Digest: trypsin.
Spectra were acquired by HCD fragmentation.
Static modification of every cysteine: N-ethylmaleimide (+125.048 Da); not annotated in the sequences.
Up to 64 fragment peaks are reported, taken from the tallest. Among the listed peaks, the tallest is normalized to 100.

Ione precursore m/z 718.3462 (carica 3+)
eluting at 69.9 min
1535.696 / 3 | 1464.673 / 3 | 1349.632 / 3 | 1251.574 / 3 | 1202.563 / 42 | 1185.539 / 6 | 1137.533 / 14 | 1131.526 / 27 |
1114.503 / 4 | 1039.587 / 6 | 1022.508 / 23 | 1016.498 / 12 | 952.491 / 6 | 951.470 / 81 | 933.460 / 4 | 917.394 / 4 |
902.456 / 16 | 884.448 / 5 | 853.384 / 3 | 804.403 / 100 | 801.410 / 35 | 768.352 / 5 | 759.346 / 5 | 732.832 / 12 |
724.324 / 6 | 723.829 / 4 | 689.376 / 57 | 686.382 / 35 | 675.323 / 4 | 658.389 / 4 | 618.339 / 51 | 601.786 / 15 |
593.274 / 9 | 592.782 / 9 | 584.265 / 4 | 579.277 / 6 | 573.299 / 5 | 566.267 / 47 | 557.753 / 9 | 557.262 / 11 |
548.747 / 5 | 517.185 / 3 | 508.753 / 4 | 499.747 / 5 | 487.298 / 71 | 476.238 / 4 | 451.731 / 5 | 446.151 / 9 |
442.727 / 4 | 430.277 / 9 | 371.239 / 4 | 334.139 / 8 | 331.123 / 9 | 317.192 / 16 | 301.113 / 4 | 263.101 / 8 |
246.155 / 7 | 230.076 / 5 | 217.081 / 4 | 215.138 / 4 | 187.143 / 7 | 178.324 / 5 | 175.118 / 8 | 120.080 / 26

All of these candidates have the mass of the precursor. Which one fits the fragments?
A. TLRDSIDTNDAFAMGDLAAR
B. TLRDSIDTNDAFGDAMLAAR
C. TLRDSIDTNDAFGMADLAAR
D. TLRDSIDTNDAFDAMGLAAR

The answer is TLRDSIDTNDAFDAMGLAAR, option D. Matched b and y ions by option: 25 for A, 25 for B, 25 for C and 31 for D.

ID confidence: 99%
Peak labels: 175.118 -> y1, 246.155 -> y2, 317.192 -> y3, 430.277 -> y4, 487.298 -> y5, 618.339 -> y6, 689.376 -> y7, 804.403 -> y8, 951.470 -> y9, 476.238 -> y9^2, 1022.508 -> y10, 1137.533 -> y11, 1251.574 -> y12, 215.138 -> b2, 371.239 -> b3, 573.299 -> b5, 686.382 -> b6, 801.410 -> b7, 902.456 -> b8, 451.731 -> b8^2, 1016.498 -> b9, 508.753 -> b9^2, 1131.526 -> b10, 566.267 -> b10^2, 1202.563 -> b11, 601.786 -> b11^2, 1349.632 -> b12, 675.323 -> b12^2, 732.832 -> b13^2, 1535.696 -> b14, 768.352 -> b14^2, 933.460 -> y9-H2O, 884.448 -> b8-H2O, 442.727 -> b8-H2O^2, 499.747 -> b9-H2O^2, 1114.503 -> b10-NH3, 557.262 -> b10-H2O^2, 557.753 -> b10-NH3^2, 1185.539 -> b11-NH3, 592.782 -> b11-H2O^2, 593.274 -> b11-NH3^2, 723.829 -> b13-H2O^2, 724.324 -> b13-NH3^2, 759.346 -> b14-H2O^2, 853.384 -> b16-H2O^2, 187.143 -> a2, 658.389 -> a6, 217.081 -> int. DT, 230.076 -> int. ND, 263.101 -> int. FD, 301.113 -> int. NDA, 331.123 -> int. DTN, 334.139 -> int. DAF, 446.151 -> int. DTND, 120.080 -> F immonium